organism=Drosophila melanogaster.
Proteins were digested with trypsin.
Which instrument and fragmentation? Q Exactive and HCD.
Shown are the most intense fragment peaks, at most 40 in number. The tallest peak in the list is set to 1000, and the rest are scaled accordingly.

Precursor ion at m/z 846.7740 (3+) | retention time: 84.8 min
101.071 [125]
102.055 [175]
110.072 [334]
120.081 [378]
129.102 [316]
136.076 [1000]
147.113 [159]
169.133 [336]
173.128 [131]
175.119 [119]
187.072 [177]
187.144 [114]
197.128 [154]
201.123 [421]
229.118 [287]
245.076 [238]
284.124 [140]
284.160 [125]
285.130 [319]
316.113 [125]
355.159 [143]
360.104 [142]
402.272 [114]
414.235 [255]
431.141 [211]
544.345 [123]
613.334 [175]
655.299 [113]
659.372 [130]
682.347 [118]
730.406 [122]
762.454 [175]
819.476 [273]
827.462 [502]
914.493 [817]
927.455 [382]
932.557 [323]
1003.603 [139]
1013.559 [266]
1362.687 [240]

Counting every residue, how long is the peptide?
It has 25 residues.

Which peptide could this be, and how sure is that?
1. TPLHSLLGIADEDYVSPADAAAALK [0.99]

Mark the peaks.
102.055 imm(E) | 110.072 imm(H) | 129.102 y1-H2O | 136.076 imm(Y) | 147.113 y1 | 173.128 internal-SL-CO | 187.072 internal-AD | 201.123 internal-SL | 245.076 internal-DE | 284.124 internal-PAD | 284.160 internal-VSP | 316.113 internal-ADE | 355.159 internal-PADA | 360.104 internal-DED | 402.272 y4 | 414.235 y9++ | 431.141 internal-ADED | 544.345 y6 | 659.372 y7 | 730.406 y8 | 762.454 b7 | 819.476 b8 | 827.462 y9 | 914.493 y10 | 932.557 b9 | 1003.603 b10 | 1013.559 y11 | 1362.687 b13

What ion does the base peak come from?
m/z 136.076 represents imm(Y), namely the immonium ion of tyrosine.

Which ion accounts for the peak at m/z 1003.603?
Peak m/z 1003.603 -> b10: the first 10 residues (TPLHSLLGIA), charge 1+.

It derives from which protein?
LD31969p (anon-EST:fe1H12, Q7K4M9), residues 292 to 316; it is shared, with other genes numbering 1.

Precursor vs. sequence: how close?
The m/z calculates to 846.7744, so the error is -0.5 ppm.